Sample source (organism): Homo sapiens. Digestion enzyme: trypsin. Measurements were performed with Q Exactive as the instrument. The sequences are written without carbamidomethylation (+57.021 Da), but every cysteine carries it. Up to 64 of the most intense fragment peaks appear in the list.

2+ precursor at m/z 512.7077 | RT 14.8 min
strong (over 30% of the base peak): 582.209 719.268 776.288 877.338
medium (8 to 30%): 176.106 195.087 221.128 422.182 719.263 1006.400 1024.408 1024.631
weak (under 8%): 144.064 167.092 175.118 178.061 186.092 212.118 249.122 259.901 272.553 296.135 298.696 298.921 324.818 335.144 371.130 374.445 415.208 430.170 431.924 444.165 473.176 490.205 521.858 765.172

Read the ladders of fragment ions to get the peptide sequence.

A precursor at m/z 512.7077 with charge 2+ means a neutral mass of 1023.401 Da.

y series, C-terminal end first, starting from the mass of water plus a proton (19.018):
y1 175.118: +156.100 = R
y2 335.144: +160.026 = C(+57.02)
y3 422.182: +87.038 = S
y4 582.209: +160.027 = C(+57.02)
y5 719.268: +137.059 = H
y6 776.288: +57.020 = G
y7 877.338: +101.050 = T
From the last y ion to the intact peptide (MH+): 147.07 = F

Spectrum assigned to FTGHCSCR (calc. 1023.401 Da).

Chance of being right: 99%
Fragment ions: 776.288 -> y6 | 582.209 -> y4 | 719.268 -> y5 | 877.338 -> y7 | 1024.408 -> precursor | 422.182 -> y3 | 221.128 -> a2 | 195.087 -> int. GH | 167.092 -> int. GH-CO | 175.118 -> y1 | 249.122 -> b2 | 296.135 -> int. TGH | 335.144 -> y2 | 430.170 -> y7-H2O++